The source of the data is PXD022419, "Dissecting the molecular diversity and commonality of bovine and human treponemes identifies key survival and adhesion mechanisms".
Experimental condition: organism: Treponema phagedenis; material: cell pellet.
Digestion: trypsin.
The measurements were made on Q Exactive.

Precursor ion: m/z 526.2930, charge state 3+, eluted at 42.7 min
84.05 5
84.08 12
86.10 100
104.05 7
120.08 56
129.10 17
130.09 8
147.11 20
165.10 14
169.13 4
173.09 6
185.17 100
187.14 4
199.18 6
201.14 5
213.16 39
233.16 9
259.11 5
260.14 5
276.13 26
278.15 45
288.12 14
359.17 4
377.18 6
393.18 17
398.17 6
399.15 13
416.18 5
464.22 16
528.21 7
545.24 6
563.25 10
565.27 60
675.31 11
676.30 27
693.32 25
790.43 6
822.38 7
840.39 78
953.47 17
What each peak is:
y1 +K	147.11
y7	790.43
b2 +AT	173.09
y1-18	129.10
y1-17	130.09
immonium E-18	84.05
immonium K-17	84.08
immonium L/I	86.10
immonium M	104.05
Suggested sequence: ATIIMGSISDKEIAK
P(correct): 60%
Runners-up: something else (40%)
Probably mixed in: VLFQTADMK [z=2] - b2 213.16, y2 278.15, y3 393.18, y4 464.22, y5 565.27, y6 693.32, y7 840.39, y8 953.47